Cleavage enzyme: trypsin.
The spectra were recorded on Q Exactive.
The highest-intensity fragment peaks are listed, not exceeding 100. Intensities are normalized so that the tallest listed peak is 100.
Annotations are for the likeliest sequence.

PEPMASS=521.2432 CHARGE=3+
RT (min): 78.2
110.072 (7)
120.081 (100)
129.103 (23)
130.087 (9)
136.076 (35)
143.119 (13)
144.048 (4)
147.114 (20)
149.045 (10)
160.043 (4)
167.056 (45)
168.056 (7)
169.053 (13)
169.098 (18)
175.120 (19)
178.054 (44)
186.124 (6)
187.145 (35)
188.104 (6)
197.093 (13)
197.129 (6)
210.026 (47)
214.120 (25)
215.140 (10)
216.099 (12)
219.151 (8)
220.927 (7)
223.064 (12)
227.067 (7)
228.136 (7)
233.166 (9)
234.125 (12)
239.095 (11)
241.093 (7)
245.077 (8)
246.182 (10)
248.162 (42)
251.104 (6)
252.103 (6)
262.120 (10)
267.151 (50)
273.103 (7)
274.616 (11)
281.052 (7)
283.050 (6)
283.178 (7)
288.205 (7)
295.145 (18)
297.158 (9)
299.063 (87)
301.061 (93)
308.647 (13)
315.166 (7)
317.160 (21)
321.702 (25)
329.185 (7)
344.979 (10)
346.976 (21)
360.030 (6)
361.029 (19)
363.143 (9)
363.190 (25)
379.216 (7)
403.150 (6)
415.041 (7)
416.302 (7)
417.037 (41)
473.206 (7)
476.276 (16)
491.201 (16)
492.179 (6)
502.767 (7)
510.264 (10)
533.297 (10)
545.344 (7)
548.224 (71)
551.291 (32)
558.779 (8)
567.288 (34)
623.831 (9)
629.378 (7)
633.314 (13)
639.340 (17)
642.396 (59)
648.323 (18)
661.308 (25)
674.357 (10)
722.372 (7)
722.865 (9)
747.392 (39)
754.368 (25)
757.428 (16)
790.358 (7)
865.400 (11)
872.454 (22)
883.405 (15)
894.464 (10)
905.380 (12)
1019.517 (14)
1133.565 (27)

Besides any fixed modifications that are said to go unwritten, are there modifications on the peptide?
None.

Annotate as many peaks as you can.
y(1) +K (147.114), y(2) +T (248.162), y(3) +D (363.190), y(4) +L (476.276), y(5) +Y (639.340), y(6) +D (754.368), y(7) +E (883.405), y(1)-H2O (129.103), y(1)-NH3 (130.087), y(7)-H2O (865.400), b(4)-H2O (363.143), b(5)-H2O (491.201), b(6)-H2O (548.224), b(6)-H2O++ (274.616), b(7)-H2O (661.308), b(8)-H2O (790.358), b(9)-H2O (905.380), a(3) (216.099), Imm-H (110.072), Imm-Y (136.076)

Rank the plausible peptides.
EGGHQGIEDYLDTK (confidence 99%)
Probable second peptide in the scan: VNTINFDDPEKIR/3 at m/z 520.94, with y(1) (175.120), b(2) (214.120), y(2) (288.205), b(3) (315.166), y(3) (416.302), y(4) (545.344), y(5) (642.396), y(6) (757.428), y(7) (872.454), y(8) (1019.517), y(9) (1133.565)